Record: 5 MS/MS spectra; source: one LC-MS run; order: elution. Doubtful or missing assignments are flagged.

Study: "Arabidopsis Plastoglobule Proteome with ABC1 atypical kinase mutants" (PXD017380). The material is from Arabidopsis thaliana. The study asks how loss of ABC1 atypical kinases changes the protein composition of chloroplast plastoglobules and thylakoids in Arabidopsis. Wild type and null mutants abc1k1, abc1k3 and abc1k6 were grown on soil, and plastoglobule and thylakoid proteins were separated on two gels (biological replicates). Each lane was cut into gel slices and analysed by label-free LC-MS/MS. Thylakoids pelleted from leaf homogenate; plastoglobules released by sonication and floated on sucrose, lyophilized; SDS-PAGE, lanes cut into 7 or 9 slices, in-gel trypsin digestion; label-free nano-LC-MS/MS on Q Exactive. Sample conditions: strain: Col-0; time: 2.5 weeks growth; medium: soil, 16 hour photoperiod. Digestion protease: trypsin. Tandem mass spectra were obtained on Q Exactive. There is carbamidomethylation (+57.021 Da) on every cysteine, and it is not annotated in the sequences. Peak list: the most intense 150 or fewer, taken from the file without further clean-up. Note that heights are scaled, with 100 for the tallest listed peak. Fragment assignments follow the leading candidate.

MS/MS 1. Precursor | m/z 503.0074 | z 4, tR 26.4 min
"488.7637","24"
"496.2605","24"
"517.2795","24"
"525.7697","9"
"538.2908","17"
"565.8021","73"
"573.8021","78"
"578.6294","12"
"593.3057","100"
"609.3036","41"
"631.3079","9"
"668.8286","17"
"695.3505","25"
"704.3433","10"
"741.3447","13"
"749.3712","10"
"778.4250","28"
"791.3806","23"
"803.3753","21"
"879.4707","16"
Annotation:
- 496.2605: y4
- 593.3057: y5 +P
- 778.4250: y7 +GK
- 879.4707: y8 +T
- 488.7637: y9 2+ +P
- 517.2795: y10 2+ +G
- 573.8021: y11 2+ +P(+15.99)
- 631.3079: y12 2+ +D
- 695.3505: y13 2+ +K
ID: YIDDLKDP(+15.99)GPTGKPYSAR [70%]

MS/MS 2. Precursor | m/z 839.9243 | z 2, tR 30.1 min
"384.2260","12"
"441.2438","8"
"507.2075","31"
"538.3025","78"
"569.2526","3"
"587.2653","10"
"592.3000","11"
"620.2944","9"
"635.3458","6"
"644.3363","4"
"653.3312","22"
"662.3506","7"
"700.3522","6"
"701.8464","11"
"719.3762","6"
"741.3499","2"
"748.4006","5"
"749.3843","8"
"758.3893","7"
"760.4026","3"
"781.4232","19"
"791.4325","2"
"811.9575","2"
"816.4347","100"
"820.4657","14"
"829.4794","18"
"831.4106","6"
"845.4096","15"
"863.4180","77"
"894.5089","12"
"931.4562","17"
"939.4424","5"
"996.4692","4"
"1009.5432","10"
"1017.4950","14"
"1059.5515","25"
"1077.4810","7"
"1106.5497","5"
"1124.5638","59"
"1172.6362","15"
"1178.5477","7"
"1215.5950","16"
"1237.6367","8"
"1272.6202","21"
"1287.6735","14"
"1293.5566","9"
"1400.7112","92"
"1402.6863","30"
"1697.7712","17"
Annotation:
- 662.3506: y6
- 719.3762: y7 +G
- 816.4347: y8 +P
- 931.4562: y9 +D
- 1059.5515: y10 +K
- 1172.6362: y11 +L
- 1287.6735: y12 +D
- 644.3363: y12 2+
- 1402.6863: y13 +D
- 701.8464: y13 2+
- 758.3893: y14 2+ +I
- 507.2075: b4
- 620.2944: b5 +L
- 748.4006: b6 +K
- 863.4180: b7 +D
- 1017.4950: b9 +PG
- 1215.5950: b11 +PT
- 1272.6202: b12 +G
- 1400.7112: b13 +K
- 749.3843: b14 2+ +P
- 845.4096: b7-H2O
- 592.3000: a5
- 831.4106: p-NH3 2+
- 384.2260: PTGK internal
- 538.3025: PGPTGK internal
ID: YIDDLKDPGPTGKPY [99%]
Calculated mass: 1677.8250 Da
Order taken from the database: P10-T11

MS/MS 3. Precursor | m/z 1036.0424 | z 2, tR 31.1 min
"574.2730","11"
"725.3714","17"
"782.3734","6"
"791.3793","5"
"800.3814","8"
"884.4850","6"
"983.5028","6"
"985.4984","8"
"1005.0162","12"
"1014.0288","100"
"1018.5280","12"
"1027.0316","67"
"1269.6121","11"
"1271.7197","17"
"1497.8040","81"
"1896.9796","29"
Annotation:
- 1271.7197: y12
- 1497.8040: y14 +PE
- 884.4850: y17 2+ +GGR
- 985.4984: y18 2+ +W(+15.99)
- 574.2730: b5
- 800.3814: b7 +PE
- 1269.6121: b12
- 1896.9796: b18
- 782.3734: b7-H2O
- 791.3793: b15-H2O 2+
- 1027.0316: p-H2O 2+
ID: TW(+15.99)GGRPENVNAAQTTLLAR [40%]

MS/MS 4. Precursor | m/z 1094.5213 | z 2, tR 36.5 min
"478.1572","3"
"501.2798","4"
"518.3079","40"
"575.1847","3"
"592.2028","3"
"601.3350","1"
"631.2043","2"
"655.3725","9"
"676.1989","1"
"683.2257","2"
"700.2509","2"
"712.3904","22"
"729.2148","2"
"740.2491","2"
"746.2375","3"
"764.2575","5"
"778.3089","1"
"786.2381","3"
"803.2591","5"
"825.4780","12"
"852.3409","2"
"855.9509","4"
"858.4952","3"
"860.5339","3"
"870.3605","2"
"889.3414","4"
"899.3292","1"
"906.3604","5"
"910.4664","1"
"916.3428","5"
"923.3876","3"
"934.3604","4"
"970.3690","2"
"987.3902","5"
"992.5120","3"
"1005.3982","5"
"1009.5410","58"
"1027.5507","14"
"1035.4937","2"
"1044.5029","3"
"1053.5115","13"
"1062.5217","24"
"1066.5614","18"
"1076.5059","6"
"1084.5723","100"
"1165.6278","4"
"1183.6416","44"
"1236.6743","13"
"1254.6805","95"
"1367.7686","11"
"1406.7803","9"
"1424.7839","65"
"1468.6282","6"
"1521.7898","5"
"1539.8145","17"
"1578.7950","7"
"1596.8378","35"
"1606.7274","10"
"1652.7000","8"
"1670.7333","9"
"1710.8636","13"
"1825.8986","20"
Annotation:
- 518.3079: y4
- 655.3725: y5 +H
- 712.3904: y6 +G
- 825.4780: y7 +L
- 1027.5507: y8 +W(+15.99)
- 1084.5723: y9 +G
- 1183.6416: y10 +V
- 1254.6805: y11 +A
- 1367.7686: y12 +I
- 1424.7839: y13 +G
- 1539.8145: y14 +D
- 1596.8378: y15 +G
- 1710.8636: y16 +N
- 855.9509: y16 2+
- 1825.8986: y17 +D
- 478.1572: b5
- 592.2028: b6 +N
- 764.2575: b8 +GD
- 934.3604: b10 +GI
- 1005.3982: b11 +A
- 1670.7333: b17
- 501.2798: y4-NH3
- 1521.7898: y14-H2O
- 575.1847: b6-NH3
- 700.2509: b8-CH4SO
- 746.2375: b8-H2O
- 803.2591: b9-H2O
- 870.3605: b10-CH4SO
- 916.3428: b10-H2O
- 987.3902: b11-H2O
- 1606.7274: b17-CH4SO
- 1652.7000: b17-H2O
- 906.3604: a10
- 1062.5217: p-CH4SO 2+
ID: AGSM(+15.99)DNGDGIAVGW(+15.99)LGHPVFR [90%]
Calculated mass: 2187.0167 Da
Order taken from the database: A1-M4, P18-R21

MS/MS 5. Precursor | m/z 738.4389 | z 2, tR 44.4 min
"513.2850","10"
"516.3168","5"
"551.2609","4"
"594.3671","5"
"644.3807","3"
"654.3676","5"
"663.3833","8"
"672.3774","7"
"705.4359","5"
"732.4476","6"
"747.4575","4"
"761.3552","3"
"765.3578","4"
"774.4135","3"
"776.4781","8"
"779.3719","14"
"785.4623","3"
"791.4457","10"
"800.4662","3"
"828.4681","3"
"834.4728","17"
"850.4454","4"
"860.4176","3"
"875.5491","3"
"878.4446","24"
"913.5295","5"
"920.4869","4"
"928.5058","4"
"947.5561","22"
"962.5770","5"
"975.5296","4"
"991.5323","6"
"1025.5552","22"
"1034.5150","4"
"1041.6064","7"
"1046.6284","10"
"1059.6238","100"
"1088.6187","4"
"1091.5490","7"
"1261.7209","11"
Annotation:
- 705.4359: y6
- 776.4781: y7 +A
- 875.5491: y8 +V
- 962.5770: y9 +S
- 1059.6238: y10 +P
- 594.3671: y11 2+ +K
- 828.4681: b8
- 975.5296: b9 +F
- 1088.6187: b10 +L
- 1041.6064: y10-H2O
ID: (+27.99)-FLKPSVAGFLLQK [85%]
Calculated mass: 1474.8548 Da
Order taken from the database: F1-L2, L11-K13